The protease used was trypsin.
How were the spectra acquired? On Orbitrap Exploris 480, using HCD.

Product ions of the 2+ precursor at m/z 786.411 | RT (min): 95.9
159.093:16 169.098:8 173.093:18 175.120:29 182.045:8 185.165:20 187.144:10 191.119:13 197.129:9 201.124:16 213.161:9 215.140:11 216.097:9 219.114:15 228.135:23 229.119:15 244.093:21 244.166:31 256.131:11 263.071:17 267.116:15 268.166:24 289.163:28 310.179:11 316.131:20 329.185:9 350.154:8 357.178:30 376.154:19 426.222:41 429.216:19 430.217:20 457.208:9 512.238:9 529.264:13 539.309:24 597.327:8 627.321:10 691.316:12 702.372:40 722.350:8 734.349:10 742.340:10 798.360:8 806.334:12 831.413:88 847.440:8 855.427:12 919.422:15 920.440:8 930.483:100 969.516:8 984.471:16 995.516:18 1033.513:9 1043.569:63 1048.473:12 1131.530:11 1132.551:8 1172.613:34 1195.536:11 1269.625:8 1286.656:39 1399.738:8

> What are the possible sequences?
ATLNELVEYIHGGR (0.99)

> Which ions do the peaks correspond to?
b2+ = 173.09 | y1+ = 175.12 | internal-LV-CO = 185.17 | internal-TL-CO = 187.14 | internal-TL-H2O = 197.13 | internal-LV = 213.16 | internal-TL = 215.14 | internal-NE-CO = 216.10 | internal-LN = 228.14 | internal-NE = 244.09 | b3-H2O+ = 268.17 | y3+ = 289.16 | internal-TLN = 329.19 | internal-LNE = 357.18 | y4+ = 426.22 | b5-NH3+ = 512.24 | b5+ = 529.26 | y5+ = 539.31 | y6+ = 702.37 | y7+ = 831.41 | y8+ = 930.48 | y9+ = 1043.57 | y10+ = 1172.61 | y11-NH3+ = 1269.63 | y11+ = 1286.66 | y12+ = 1399.74
Probable second peptide in the scan: LDM[Oxidation]FELDSFM[Oxidation]YK (2+, m/z 785.84): b2+ = 229.12 | y2+ = 310.18 | b3+ = 376.15 | y5+ = 691.32 | y7+ = 919.42 | y8+ = 1048.47 | y9+ = 1195.54